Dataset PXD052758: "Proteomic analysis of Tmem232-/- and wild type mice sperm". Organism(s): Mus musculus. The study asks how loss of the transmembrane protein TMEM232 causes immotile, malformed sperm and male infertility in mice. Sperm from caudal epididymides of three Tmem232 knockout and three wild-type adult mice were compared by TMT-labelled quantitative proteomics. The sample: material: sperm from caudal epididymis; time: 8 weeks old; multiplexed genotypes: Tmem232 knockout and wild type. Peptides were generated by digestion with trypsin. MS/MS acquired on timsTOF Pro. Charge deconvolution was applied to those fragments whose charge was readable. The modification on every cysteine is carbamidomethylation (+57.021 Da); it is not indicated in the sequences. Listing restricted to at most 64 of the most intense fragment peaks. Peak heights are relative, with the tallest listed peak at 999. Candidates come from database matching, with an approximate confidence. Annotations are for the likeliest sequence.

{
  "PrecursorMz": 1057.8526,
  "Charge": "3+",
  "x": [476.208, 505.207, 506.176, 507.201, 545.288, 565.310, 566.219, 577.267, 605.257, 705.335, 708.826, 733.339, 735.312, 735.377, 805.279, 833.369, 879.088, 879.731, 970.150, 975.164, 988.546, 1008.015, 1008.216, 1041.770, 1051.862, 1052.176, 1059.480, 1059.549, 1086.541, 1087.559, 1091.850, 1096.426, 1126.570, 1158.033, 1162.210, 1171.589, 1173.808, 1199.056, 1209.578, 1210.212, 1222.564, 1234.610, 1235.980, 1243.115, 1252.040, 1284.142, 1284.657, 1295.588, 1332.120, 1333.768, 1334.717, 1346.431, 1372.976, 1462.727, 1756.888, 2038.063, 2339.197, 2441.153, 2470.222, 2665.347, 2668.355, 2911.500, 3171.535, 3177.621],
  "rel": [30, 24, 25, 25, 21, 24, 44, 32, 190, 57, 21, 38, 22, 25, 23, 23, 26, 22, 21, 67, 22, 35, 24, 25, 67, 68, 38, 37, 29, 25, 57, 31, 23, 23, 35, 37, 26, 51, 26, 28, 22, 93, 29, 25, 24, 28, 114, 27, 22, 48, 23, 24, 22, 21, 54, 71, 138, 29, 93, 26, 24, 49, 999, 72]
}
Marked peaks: 1126.570 is y21(2+), 1234.610 is y23(2+), 1284.142 is y24(2+), 605.257 is b5, 833.369 is b7, 577.267 is a5, 1052.176 is prec-NH3(3+), 3171.535 is prec
Possible sequences:
1. TM[+15.9949]QEVVESSQPALVEAFSALDKEDTGFVK, probability 60%
Precursor neutral mass: 3170.536 Da